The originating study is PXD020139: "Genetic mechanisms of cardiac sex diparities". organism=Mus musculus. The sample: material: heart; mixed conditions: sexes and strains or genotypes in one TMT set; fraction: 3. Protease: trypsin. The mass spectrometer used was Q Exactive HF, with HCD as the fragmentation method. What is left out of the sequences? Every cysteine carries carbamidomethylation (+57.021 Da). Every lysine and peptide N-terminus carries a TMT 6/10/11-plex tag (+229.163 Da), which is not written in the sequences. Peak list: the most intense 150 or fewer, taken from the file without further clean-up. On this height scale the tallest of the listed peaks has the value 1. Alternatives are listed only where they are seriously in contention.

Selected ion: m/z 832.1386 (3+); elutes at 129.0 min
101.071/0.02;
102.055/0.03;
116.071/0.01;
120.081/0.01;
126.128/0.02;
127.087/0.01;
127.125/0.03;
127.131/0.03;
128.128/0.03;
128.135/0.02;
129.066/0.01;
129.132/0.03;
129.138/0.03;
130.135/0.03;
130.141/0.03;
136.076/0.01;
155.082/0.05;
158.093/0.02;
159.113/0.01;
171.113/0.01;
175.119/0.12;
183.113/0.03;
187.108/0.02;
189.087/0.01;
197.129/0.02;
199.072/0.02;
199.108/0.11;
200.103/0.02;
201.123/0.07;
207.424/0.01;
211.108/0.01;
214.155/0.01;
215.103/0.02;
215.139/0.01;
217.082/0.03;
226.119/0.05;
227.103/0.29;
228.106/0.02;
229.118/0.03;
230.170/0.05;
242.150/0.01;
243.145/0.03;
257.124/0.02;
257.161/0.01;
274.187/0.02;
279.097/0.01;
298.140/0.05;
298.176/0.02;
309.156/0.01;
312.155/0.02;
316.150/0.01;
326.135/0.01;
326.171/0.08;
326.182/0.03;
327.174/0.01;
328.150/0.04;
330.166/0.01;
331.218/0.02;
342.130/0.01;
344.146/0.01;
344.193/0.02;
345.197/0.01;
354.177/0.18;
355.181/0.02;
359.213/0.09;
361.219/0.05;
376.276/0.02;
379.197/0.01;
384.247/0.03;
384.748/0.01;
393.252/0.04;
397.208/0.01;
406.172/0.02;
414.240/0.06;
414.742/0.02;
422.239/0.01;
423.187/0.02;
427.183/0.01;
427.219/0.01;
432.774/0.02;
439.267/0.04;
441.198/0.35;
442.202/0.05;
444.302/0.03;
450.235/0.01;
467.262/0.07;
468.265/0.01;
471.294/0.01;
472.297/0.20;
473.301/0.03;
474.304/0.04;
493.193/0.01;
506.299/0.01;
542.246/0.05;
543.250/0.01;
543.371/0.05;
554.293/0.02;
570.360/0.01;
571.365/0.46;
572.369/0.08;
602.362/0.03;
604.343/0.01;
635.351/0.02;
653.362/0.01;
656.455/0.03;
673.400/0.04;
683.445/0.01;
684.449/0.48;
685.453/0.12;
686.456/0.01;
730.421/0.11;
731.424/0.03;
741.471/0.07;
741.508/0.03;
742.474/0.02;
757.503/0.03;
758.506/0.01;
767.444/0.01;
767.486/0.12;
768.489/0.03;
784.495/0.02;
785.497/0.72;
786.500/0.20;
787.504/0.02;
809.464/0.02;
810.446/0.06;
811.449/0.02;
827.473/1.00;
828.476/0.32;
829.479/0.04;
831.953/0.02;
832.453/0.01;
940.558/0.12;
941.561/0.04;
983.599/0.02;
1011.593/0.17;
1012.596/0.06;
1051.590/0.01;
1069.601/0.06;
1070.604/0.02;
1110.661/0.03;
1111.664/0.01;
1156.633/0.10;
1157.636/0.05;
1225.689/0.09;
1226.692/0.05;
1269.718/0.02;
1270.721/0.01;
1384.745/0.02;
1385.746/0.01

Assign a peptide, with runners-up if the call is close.
ELVITPEVDLSEIPGAQISVR (99%)

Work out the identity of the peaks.
imm(Q) (101.071), imm(E) (102.055), reporter (126.128), int(PG-CO) (127.087), reporter (127.125), reporter (127.131), reporter (128.128), reporter (128.135), int(GA) (129.066), reporter (129.132), reporter (129.138), reporter (130.135), reporter (130.141), int(PG) (155.082), y1-NH3 (158.093), int(SV-CO) (159.113), int(TP-CO) (171.113), y1 (175.119), int(LS-H2O) (183.113), int(SV) (187.108), int(SE-CO) (189.087), int(IT-H2O) (197.129), int(SE-H2O) (199.072), int(TP) (199.108), int(AQ) (200.103), int(LS) (201.123), int(EV-H2O) (211.108), int(QI-CO) (214.155), int(VD) (215.103), int(IT) (215.139), int(SE) (217.082), int(PGA) (226.119), int(PE) (227.103), int(PE) isotope (228.106), int(EV) (229.118), tag ion (230.170), int(QI) (242.150), int(GAQ) (257.124), y2-NH3 (257.161), y2 (274.187), int(DLS-H2O) (298.140), int(LSE-H2O) (312.155), int(DLS) (316.150), int(EVD-H2O) (326.135), int(PEV) (326.171), int(PEV) isotope (327.174), int(TPE) (328.150), int(LSE) (330.166), a1 (331.218), int(EVD) (344.146), y3-NH3 (344.193), int(PGAQ) (354.177), int(PGAQ) isotope (355.181), b1 (359.213), y3 (361.219), int(EIPG) (397.208), y8++ (414.240), y8++ isotope (414.742), int(TPEV) (427.219), int(PEVD) (441.198), int(PEVD) isotope (442.202), a2 (444.302), int(PGAQI) (467.262), int(PGAQI) isotope (468.265), b2 (472.297), b2 isotope (473.301), y4 (474.304), a3 (543.371), int(PGAQIS) (554.293), b3 (571.365), b3 isotope (572.369), y5 (602.362), a4 (656.455), y6 (673.400), b4 (684.449), b4 isotope (685.453), b4 2nd isotope (686.456), y7 (730.421), y7 isotope (731.424), a5 (757.503), a5 isotope (758.506), b5-H2O (767.486), b5-H2O isotope (768.489), b5 (785.497), b5 isotope (786.500), b5 2nd isotope (787.504), y8-H2O (809.464), y8-NH3 (810.446), y8-NH3 isotope (811.449), y8 (827.473), y8 isotope (828.476), y8 2nd isotope (829.479), y9 (940.558), y9 isotope (941.561), a7 (983.599), b7 (1011.593), b7 isotope (1012.596), y10-H2O (1051.590), y10 (1069.601), y10 isotope (1070.604), b8 (1110.661), b8 isotope (1111.664), y11 (1156.633), y11 isotope (1157.636), b9 (1225.689), b9 isotope (1226.692), y12 (1269.718), y12 isotope (1270.721), y13 (1384.745), y13 isotope (1385.746)

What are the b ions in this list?
b1, b2, b3, b4, b5, b7, b8 and b9.